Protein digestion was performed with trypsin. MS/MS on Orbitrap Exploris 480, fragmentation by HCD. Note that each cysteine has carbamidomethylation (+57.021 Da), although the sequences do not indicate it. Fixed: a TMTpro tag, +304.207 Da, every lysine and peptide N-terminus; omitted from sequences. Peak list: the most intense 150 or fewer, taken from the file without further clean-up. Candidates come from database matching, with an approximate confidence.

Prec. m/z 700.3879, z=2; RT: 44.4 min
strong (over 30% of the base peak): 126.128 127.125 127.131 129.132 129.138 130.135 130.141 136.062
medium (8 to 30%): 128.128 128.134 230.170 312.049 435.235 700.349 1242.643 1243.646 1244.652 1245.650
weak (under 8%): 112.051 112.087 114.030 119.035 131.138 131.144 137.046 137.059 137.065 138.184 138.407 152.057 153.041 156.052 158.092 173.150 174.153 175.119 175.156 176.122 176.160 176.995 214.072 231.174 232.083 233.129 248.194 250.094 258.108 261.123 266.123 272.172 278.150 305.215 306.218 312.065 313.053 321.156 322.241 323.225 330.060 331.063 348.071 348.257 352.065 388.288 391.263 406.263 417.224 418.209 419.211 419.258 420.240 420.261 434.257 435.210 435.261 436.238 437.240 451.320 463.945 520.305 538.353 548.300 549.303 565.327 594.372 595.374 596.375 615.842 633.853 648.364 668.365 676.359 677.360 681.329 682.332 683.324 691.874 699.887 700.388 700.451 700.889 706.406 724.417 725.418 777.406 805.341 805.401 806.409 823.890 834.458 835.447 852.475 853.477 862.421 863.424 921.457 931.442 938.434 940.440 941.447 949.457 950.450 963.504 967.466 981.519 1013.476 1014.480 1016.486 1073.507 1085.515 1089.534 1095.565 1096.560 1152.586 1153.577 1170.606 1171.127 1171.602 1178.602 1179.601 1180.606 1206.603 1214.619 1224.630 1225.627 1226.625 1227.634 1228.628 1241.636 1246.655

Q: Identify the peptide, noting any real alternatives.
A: NEQEGSK
Confidence: 99%
Also possible: n/a

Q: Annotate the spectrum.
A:
reporter: 126.128
reporter: 127.125
reporter: 127.131
reporter: 128.128
reporter: 128.134
reporter: 129.132
reporter: 129.138
reporter: 130.135
reporter: 130.141
reporter: 131.138
reporter: 131.144
intact tag: 305.215
intact tag M+1: 306.218
a1: 391.263
b1: 419.258
b1 M+1: 420.261
y1: 451.320
a2: 520.305
y2: 538.353
b2: 548.300
b2 M+1: 549.303
y3: 595.374
y3 M+1: 596.375
a3: 648.364
b3: 676.359
b3 M+1: 677.360
prec-NH3^2: 691.874
prec^2: 700.388
prec^2 M+1: 700.889
y4-H2O: 706.406
y4: 724.417
y4 M+1: 725.418
a4: 777.406
b4: 805.401
b4 M+1: 806.409
y5-H2O: 834.458
y5-NH3: 835.447
y5: 852.475
y5 M+1: 853.477
b5: 862.421
b5 M+1: 863.424
a6: 921.457
b6-H2O: 931.442
b6: 949.457
y6-H2O: 963.504
y6: 981.519

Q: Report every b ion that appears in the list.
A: b1, b2, b3, b4, b5 and b6.